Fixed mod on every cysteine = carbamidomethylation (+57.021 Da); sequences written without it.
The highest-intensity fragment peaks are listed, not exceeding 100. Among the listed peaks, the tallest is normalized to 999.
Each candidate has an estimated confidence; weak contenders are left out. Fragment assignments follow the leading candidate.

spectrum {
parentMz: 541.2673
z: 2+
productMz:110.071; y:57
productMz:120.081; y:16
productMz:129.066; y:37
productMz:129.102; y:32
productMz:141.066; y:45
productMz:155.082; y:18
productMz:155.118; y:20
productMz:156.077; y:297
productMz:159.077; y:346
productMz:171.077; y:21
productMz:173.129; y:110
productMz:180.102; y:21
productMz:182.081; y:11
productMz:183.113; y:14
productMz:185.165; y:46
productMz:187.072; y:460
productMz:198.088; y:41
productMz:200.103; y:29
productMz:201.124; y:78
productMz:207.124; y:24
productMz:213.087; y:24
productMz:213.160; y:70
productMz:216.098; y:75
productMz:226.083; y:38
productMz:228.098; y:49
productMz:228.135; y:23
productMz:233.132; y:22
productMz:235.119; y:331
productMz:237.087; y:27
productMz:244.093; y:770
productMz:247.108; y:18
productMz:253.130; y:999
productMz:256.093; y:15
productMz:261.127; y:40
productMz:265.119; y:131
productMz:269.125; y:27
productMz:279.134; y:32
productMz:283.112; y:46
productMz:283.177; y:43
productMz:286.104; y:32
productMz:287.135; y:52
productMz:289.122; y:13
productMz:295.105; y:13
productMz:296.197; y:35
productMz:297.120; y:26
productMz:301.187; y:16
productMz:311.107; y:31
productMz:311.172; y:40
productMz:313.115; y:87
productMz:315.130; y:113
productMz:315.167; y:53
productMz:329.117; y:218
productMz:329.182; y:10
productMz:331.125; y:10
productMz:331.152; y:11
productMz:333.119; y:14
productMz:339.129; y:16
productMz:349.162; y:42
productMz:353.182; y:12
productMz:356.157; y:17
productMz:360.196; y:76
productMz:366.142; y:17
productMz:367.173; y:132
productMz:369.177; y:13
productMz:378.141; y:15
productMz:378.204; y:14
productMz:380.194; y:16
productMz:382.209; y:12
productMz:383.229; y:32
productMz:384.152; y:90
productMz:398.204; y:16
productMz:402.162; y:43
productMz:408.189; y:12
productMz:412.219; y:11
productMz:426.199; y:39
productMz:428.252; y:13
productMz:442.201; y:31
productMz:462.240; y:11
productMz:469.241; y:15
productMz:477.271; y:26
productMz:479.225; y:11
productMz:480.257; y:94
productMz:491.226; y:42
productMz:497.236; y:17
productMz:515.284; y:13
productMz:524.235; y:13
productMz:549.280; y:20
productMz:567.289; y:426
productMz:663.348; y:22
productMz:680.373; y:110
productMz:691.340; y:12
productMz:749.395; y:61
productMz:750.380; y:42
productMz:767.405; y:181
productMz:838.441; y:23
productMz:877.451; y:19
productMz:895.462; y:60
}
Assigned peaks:
ion	m/z
y1	156.08
y2	253.13
y3	367.17
y4	480.26
y5	567.29
y6	680.37
y7	767.41
y8	838.44
y9	895.46
b2	187.07
b3	244.09
b4	315.13
b5	402.16
y2-H2O	235.12
y3-H2O	349.16
y5-H2O	549.28
y6-NH3	663.35
y7-H2O	749.40
y7-NH3	750.38
y9-H2O	877.45
b3-H2O	226.08
b4-H2O	297.12
b5-H2O	384.15
b6-H2O	497.24
a2	159.08
a3	216.10
a4	287.14
internal AG	129.07
internal SI-CO	173.13
internal SI-H2O	183.11
internal AGA	200.10
internal SI	201.12
internal LN	228.14
internal SLN	315.17
internal GASI	329.18
internal SLNP	412.22
internal ISLN	428.25
H immonium	110.07
Best match: DAGASISLNPH
ID confidence: secure
Also possible: n/a
Chemical formula: C45H72N14O17 | Explained intensity: 74% | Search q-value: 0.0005 | Measured neutral mass: 1080.520 Da | Specificity: one end was not made by the enzyme

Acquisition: Source species: Caenorhabditis elegans. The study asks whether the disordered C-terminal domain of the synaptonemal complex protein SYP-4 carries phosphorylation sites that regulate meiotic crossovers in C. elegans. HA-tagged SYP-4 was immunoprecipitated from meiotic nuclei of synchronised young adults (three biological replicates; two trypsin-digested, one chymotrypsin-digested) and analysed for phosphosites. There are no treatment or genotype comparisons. Experimental condition: strain: syp-4::ha(ie29); gfp::cosa-1(meIs8); genotype: HA-tagged SYP-4, GFP-tagged COSA-1; material: meiotic nuclei from germline; time: young adult (48 hours after L1); medium: peptone-enriched nematode growth medium with E. coli OP50; treatment: bait: anti-HA antibody (SYP-4::HA); extract: anti-HA immunoprecipitation, in-gel digestion. Digestion protease: chymotrypsin.